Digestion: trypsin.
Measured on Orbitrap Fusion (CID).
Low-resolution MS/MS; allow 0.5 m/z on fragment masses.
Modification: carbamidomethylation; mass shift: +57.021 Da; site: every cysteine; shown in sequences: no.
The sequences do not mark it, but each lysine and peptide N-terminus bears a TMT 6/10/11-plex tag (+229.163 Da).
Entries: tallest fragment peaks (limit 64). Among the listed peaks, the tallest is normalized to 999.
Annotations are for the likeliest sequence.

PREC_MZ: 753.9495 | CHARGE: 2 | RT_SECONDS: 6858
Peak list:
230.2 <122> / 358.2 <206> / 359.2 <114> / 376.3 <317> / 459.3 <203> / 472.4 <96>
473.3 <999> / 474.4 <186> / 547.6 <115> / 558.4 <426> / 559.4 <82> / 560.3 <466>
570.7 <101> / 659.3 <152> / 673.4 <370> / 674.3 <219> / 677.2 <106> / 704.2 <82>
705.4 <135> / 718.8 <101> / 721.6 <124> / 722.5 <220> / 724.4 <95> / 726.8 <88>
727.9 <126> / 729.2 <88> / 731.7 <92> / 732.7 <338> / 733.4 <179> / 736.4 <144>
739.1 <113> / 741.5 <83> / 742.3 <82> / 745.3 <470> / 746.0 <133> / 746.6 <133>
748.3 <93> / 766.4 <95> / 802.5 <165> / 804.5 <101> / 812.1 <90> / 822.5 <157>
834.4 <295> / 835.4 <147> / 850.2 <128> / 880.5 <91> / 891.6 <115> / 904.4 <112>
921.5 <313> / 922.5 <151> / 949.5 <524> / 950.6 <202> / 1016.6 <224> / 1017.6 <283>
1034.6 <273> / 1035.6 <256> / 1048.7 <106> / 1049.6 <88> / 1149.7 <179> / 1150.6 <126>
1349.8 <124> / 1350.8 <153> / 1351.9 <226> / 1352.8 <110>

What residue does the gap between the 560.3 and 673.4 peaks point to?
Gap of 113.1 observed, consistent with residue mass 113.1 for leucine or isoleucine (L/I).

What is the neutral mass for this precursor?
Taking the proton mass 1.00728 off the m/z and then multiplying by 2 gives 1505.884 Da.

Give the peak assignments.
358.2 [b1], 376.3 [y1], 473.3 [y2], 474.4 [y2 isotope], 558.4 [a3], 560.3 [y3], 673.4 [y4], 705.4 [a4], 733.4 [b4], 745.3 [prec-H2O++], 834.4 [b5], 835.4 [b5 isotope], 921.5 [y6], 922.5 [y6 isotope], 1016.6 [b7-H2O], 1017.6 [b7-NH3], 1034.6 [b7], 1149.7 [y8], 1150.6 [y8 isotope]

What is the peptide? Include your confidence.
* QLDFTLSPK 99%

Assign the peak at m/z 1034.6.
The peak at m/z 1034.6 is assigned to b7, which represents the first 7 residues (QLDFTLS), charge 1+.

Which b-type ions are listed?
b1, b4, b5 and b7.